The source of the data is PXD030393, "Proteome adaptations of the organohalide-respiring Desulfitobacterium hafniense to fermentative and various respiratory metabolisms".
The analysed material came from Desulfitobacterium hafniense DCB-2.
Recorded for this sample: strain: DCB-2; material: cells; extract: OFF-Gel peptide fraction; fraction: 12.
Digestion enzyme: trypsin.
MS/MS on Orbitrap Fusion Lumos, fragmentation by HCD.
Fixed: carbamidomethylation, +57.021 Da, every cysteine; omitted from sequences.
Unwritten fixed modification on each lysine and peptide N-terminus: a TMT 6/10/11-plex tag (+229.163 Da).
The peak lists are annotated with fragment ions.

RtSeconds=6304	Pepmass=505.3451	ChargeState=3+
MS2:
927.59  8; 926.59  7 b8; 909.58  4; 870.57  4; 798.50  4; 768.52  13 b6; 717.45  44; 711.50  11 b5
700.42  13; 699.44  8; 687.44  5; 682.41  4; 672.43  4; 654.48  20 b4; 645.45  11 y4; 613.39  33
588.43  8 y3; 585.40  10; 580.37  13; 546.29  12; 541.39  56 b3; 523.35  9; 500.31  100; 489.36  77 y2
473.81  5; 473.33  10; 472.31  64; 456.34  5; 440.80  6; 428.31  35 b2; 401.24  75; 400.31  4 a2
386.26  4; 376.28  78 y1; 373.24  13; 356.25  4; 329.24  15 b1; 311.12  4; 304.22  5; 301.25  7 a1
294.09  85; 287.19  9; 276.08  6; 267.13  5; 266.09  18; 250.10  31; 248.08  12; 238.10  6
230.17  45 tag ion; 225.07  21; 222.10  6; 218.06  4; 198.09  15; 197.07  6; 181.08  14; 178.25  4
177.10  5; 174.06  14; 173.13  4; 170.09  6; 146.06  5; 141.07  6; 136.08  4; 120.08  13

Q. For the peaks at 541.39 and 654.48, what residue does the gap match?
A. Between the peaks lies a gap of 113.09, matching leucine or isoleucine (L/I), for which the residue mass is 113.08.

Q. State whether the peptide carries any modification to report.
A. No reportable modification.

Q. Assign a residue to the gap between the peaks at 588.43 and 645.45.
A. Observed difference: 57.02. Matching residue: glycine (G). Residue mass: 57.02.

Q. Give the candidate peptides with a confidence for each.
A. VVLLGGTGVLK
Reliability: very high

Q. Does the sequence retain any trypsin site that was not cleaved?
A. The peptide contains none.

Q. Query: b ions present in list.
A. b1, b2, b3, b4, b5, b6 and b8.

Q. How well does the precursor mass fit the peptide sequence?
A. The computed m/z is 505.3409; the error is therefore +8.3 ppm.